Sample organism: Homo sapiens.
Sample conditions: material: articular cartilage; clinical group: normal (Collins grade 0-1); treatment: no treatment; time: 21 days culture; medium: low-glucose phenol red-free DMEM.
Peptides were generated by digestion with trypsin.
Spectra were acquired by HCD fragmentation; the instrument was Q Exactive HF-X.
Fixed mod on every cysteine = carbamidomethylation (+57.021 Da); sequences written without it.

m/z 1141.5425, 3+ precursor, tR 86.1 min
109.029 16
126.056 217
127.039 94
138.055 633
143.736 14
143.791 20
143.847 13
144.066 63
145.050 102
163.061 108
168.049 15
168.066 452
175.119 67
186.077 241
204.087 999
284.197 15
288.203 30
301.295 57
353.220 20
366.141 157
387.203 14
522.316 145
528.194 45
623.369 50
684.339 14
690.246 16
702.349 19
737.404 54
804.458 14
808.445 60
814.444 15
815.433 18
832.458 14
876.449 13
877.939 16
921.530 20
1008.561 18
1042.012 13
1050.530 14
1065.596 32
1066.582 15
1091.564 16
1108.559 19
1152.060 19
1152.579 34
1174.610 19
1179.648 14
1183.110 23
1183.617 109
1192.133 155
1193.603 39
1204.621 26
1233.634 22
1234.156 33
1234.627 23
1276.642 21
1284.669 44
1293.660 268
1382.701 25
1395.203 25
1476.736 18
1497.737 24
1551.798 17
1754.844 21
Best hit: LGLSFNSISAVDNGSLANTPHLR with an N-glycan of about 1038 Da, composition not settled, taking the precursor as the M+1 isotope peak
Estimated probability: 90%
Neutral mass: 3421.606 Da
Fragment assignments:
HexNAc fragment oxonium 138.055
HexNAc fragment oxonium 144.066
HexNAc-2H2O oxonium 168.066
y1 175.119
HexNAc-H2O oxonium 186.077
HexNAc oxonium 204.087
b3 284.197
y2 288.203
b4-H2O 353.220
HexHexNAc oxonium 366.141
y4 522.316
Hex2HexNAc oxonium 528.194
y5 623.369
b7-NH3 702.349
y6 737.404
a8 804.458
y7 808.445
b8-H2O 814.444
b8-NH3 815.433
b8 832.458
y8 921.530
y9 1008.561
y20-NH3++ 1042.012
y20++ 1050.530
Y0++ 1192.133
b12 1204.621
y12-H2O 1276.642
Y1++ 1293.660
Y2++ 1395.203
y15 1551.798